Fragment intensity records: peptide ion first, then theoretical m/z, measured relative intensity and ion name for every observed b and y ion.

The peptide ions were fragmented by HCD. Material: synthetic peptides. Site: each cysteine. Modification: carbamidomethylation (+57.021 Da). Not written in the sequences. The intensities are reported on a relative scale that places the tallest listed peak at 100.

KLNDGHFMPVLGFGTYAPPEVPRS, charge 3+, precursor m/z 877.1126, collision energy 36
106.05 1 y1+
242.19 2 b2+
262.15 1 y2+
333.17 4 b6++
342.69 14 y6++
359.20 13 y3+
391.21 43 y7++
406.71 13 b7++
471.26 3 b4+
472.23 15 b8++
520.75 11 b9++
528.28 1 b5+
570.29 14 b10++
587.31 5 y5+
626.83 6 b11++
655.34 10 b12++
665.34 10 b6+
684.37 24 y6+
728.87 4 b13++
757.38 4 b14++
781.42 100 y7+
807.91 2 b15++
812.40 10 b7+
852.46 32 y8+
943.45 20 b8+
1015.52 15 y9+
1116.57 6 y10+
1139.57 6 b10+
1173.59 13 y11+
1252.65 4 b11+
1309.67 3 b12+
1320.66 2 y12+
1377.68 4 y13+

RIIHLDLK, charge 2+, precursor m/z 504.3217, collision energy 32
147.11 30 y1+
260.20 59 y2+
260.67 9 b4++
270.19 2 b2+
317.21 4 b5++
374.73 100 b6++
375.22 45 y3+
383.28 9 b3+
431.27 8 b7++
488.31 5 y4+
520.34 19 b4+
625.37 3 y5+
633.42 9 b5+
738.45 2 y6+
748.45 98 b6+
861.53 12 b7+

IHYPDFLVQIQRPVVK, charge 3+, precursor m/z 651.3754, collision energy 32
147.11 14 y1+
246.18 8 y2+
251.15 100 b2+
387.18 1 b6++
414.21 61 b3+
420.28 2 y7++
442.30 11 y4+
443.73 2 b7++
484.31 4 y8++
533.84 5 y9++
590.38 3 y10++
598.40 11 y5+
626.29 3 b5+
663.92 11 y11++
721.43 5 y12++
726.46 20 y6+
769.96 65 y13++
773.36 17 b6+
839.55 24 y7+
851.49 50 y14++
853.97 2 b14++
886.45 11 b7+
920.02 2 y15++
967.60 37 y8+
985.51 3 b8+
1066.67 19 y9+
1113.57 1 b9+
1179.76 7 y10+
1326.83 2 y11+
1441.85 3 y12+
1538.91 1 y13+

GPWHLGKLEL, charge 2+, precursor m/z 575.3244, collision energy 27
132.10 13 y1+
155.08 21 b2+
261.14 11 y2+
341.16 17 b3+
374.23 5 y3+
388.71 7 b7++
405.25 16 y7++
445.26 23 b8++
478.22 22 b4+
498.29 14 y8++
502.32 4 y4+
509.78 100 b9++
546.81 10 y9++
559.34 35 y5+
591.30 40 b5+
648.33 12 b6+
672.43 33 y6+
776.42 25 b7+
809.49 50 y7+
889.50 29 b8+
995.57 17 y8+
1018.55 11 b9+

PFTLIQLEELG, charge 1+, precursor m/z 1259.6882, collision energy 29
245.13 14 b2+
346.18 52 b3+
447.21 2 y4+
459.26 100 b4+
560.29 2 y5+
572.34 69 b5+
688.35 9 y6+
700.40 86 b6+
801.44 4 y7+
813.49 49 b7+
914.52 5 y8+
942.53 34 b8+
1071.57 60 b9+
1184.66 23 b10+

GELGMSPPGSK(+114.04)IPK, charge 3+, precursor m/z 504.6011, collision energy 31
147.11 3 y1+
187.07 28 b2+
244.17 15 y2+
300.16 4 b3+
357.18 2 b4+
357.25 2 y3+
420.75 15 y7++
469.28 100 y8++
512.79 16 y9++
575.25 2 b6+
578.31 1 y10++
599.39 2 y4+
606.82 2 y11++
663.37 4 y12++
686.42 3 y5+
743.44 10 y6+
840.49 44 y7+
937.55 28 y8+
1024.58 6 y9+

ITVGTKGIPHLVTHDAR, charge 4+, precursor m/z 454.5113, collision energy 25
175.12 2 y1+
215.14 21 b2+
246.16 31 y2+
249.62 2 y4++
300.15 3 y5++
316.84 1 y8+++
349.19 13 y9+++
349.68 2 y6++
361.18 5 y3+
406.22 10 y7++
448.59 3 y12+++
474.75 7 y8++
482.27 4 y13+++
485.62 1 b14+++
498.24 5 y4+
501.28 40 y14+++
502.80 8 b10++
523.28 19 y9++
523.96 2 b15+++
534.30 92 y15+++
559.34 1 b11++
567.98 100 y16+++
599.29 15 y5+
608.33 12 y11++
657.39 4 b7+
672.38 4 y12++
698.36 16 y6+
751.42 13 y14++
770.48 4 b8+
811.44 9 y7+

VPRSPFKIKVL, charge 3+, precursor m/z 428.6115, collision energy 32
132.10 36 y1+
220.63 3 b4++
231.17 12 y2+
269.16 4 b5++
300.73 6 y5++
353.23 5 b3+
359.27 29 y3+
406.74 11 b7++
440.26 15 b4+
463.28 18 b8++
472.35 13 y4+
527.33 94 b9++
544.35 3 y9++
576.87 17 b10++
592.88 100 y10++
600.44 19 y5+
684.38 31 b6+
747.51 3 y6+
812.48 24 b7+
925.56 19 b8+

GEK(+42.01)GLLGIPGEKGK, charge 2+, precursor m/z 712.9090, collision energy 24
147.11 1 y1+
187.07 1 b2+
204.13 7 y2+
332.23 7 y3+
357.18 18 b3+
414.20 8 b4+
518.29 3 y5+
527.28 21 b5+
534.82 1 y11++
615.35 100 y6+
619.88 43 y12++
640.37 24 b6+
684.40 1 y13++
697.39 12 b7+
728.43 8 y7+
785.45 61 y8+
810.47 37 b8+
898.54 39 y9+
907.52 1 b9+
1011.62 6 y10+
1068.64 32 y11+
1093.59 4 b11+
1221.68 2 b12+
1238.75 1 y12+

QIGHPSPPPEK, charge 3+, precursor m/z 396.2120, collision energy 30
147.11 27 y1+
235.63 3 y4++
276.16 11 y2+
284.16 25 y5++
327.68 4 y6++
373.21 57 y3+
376.20 15 y7++
436.23 2 b4+
444.73 3 y8++
470.26 91 y4+
473.24 9 y9++
529.79 3 y10++
567.31 100 y5+
654.35 15 y6+
751.40 34 y7+

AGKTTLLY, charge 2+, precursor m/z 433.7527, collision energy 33
129.07 1 b2+
182.08 100 y1+
257.16 7 b3+
295.17 12 y2+
358.21 7 b4+
459.26 11 b5+
572.34 56 b6+
685.42 12 b7+

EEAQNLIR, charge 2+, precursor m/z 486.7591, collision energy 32
175.12 54 y1+
259.09 23 b2+
288.20 31 y2+
401.29 35 y3+
515.33 100 y4+
643.39 48 y5+
714.43 99 y6+

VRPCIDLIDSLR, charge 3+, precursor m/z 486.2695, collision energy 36
175.12 21 y1+
256.18 20 b2+
257.13 3 b4++
288.20 4 y2+
313.68 2 b5++
371.19 5 b6++
375.24 49 y3+
427.73 2 b7++
490.26 90 y4+
513.26 31 b4+
603.35 42 y5+
626.34 5 b5+
716.43 17 y6+
741.37 100 b6+
831.46 12 y7+
854.46 20 b7+